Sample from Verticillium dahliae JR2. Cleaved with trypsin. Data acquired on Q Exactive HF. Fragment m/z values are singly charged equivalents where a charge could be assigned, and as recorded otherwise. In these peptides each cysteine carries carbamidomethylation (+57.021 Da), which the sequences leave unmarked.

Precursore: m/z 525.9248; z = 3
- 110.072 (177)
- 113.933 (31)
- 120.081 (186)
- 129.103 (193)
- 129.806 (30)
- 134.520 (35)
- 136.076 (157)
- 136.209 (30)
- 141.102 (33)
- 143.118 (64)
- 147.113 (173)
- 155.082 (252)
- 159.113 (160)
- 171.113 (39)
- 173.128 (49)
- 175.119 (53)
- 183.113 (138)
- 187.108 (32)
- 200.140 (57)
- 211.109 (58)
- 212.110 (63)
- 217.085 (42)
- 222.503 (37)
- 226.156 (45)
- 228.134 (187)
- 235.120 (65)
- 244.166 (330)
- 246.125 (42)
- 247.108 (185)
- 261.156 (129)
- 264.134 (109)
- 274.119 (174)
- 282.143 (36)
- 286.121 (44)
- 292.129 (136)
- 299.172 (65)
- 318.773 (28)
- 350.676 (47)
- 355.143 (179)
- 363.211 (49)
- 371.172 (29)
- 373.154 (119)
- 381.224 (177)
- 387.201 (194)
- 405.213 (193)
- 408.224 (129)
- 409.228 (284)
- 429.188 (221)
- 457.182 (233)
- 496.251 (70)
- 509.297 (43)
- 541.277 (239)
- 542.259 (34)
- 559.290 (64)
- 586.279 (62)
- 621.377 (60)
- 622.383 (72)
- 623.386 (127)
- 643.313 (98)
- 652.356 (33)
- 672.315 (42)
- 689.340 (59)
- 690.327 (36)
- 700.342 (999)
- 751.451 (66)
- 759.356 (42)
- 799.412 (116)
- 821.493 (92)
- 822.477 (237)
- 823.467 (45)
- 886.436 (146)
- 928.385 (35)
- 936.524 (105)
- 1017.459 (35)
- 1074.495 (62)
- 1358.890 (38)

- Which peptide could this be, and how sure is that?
  #1 QYLPGMSVGFDHPK 99%

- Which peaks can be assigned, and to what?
  m/z 700.34: y6
m/z 244.17: y2
m/z 155.08: PG internal
m/z 541.28: b5-H2O
m/z 457.18: GFDH internal
m/z 387.20: b3-H2O
m/z 129.10: y1-H2O
m/z 405.21: b3
m/z 120.08: immonium F
m/z 381.22: y3
m/z 110.07: immonium H
m/z 274.12: b2-H2O
m/z 147.11: y1
m/z 159.11: SV-CO internal
m/z 136.08: immonium Y
m/z 886.44: y8
m/z 292.13: b2
m/z 373.15: PGMS internal
m/z 799.41: y7
m/z 264.13: a2
m/z 643.31: y5
m/z 496.25: y4
m/z 235.12: HP internal
m/z 559.29: b5
m/z 586.28: y11 2+
m/z 1074.50: y10
m/z 363.21: y3-H2O
m/z 350.68: y6 2+
m/z 226.16: y2-H2O
m/z 286.12: PGM internal
m/z 759.36: b7-H2O
m/z 672.32: b6-H2O
m/z 690.33: b6
m/z 542.26: b5-NH3
m/z 187.11: SV internal

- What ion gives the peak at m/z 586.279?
  m/z 586.279 is due to y11 2+, that is, the last 11 residues (PGMSVGFDHPK), charge 2+.

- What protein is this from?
  PABS domain-containing protein (BJF96_g7138, A0A444S2T1), residues 128 to 141.